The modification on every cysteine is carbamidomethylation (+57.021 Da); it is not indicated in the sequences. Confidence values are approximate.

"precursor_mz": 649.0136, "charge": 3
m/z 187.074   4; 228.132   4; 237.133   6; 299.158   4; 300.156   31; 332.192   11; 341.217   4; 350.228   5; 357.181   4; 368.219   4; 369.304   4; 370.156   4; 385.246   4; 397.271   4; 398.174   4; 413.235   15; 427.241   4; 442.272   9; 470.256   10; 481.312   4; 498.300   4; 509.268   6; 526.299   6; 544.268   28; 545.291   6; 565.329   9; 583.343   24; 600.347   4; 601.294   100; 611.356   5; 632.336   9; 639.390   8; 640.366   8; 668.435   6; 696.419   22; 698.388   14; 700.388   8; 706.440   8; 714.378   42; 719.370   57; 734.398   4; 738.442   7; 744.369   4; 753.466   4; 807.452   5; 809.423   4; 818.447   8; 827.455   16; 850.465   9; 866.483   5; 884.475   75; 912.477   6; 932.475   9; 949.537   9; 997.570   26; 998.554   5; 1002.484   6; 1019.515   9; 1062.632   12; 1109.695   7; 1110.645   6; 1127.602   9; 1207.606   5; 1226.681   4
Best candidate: QGIQVLVSTSNVSSLEGAR
Chance of being right: 90%
PTMs: none
Formula: C81H141N25O30
Theoretical neutral mass: 1944.0276 Da
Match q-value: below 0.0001
Order not shown by the fragments: Q1-V5, S8-T9, S14-R19
Annotated peaks:
  719.370 y7
  632.336 y6
  932.475 y9
  1019.515 y10
  1127.602 b11
  639.390 b6
  818.447 y8
  738.442 b7
  509.268 b5-NH3
  526.299 b5
  1002.484 y10-NH3
  1207.606 y12
  1226.681 b12

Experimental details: The digestion used trypsin.